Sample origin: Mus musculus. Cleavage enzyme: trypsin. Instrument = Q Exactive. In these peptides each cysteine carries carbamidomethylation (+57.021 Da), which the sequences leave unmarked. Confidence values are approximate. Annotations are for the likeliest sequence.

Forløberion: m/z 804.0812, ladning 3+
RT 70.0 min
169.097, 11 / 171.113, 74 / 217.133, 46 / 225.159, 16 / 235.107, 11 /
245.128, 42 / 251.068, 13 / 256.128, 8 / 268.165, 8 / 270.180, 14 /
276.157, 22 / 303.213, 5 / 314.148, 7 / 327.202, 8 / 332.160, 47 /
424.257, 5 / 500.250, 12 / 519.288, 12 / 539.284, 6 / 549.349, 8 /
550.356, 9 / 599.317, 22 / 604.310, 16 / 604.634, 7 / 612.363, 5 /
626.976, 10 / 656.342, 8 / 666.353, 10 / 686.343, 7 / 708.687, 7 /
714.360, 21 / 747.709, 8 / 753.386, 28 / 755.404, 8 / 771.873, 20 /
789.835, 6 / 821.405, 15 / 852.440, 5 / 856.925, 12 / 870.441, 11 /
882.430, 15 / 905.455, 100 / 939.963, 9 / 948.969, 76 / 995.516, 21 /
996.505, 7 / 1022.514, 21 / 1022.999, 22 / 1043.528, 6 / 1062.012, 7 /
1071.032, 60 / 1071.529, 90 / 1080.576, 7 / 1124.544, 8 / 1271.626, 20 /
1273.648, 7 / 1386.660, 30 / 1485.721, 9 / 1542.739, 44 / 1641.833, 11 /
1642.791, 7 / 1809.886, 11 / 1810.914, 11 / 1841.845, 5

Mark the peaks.
y2 +RK = 303.213, y4 +SE = 519.288, y5 +F = 666.353, y6 +S = 753.386, y7 +E = 882.430, y8 +L = 995.516, y9 +E = 1124.544, y10 +F = 1271.626, y11 +D = 1386.660, y12 +V = 1485.721, y13 +G = 1542.739, y13^2+ = 771.873, y14^2+ +V = 821.405, y15^2+ +A = 856.925, y16 +P = 1809.886, y16^2+ = 905.455, y17^2+ +S = 948.969, y18^2+ +F = 1022.514, y19^2+ +P = 1071.032, y19^3+ = 714.360, b2 +VA = 171.113, b3 +V = 270.180, y17-18^2+ = 939.963, y19-18^2+ = 1062.012, internal-PA = 169.097, internal-PF-28 = 217.133, internal-FS = 235.107, internal-PF = 245.128, internal-SPA = 256.128, internal-AVP = 268.165, internal-PFS-18 = 314.148, internal-AVGV = 327.202, internal-PFS = 332.160, internal-PAVGV = 424.257, internal-PFSPA = 500.250, internal-PAVGVD = 539.284, internal-PFSPAV = 599.317, y19^2+ isotope = 1071.529

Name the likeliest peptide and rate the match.
VAVPFSPAVGVDFELESFSERK (almost certain, 99%)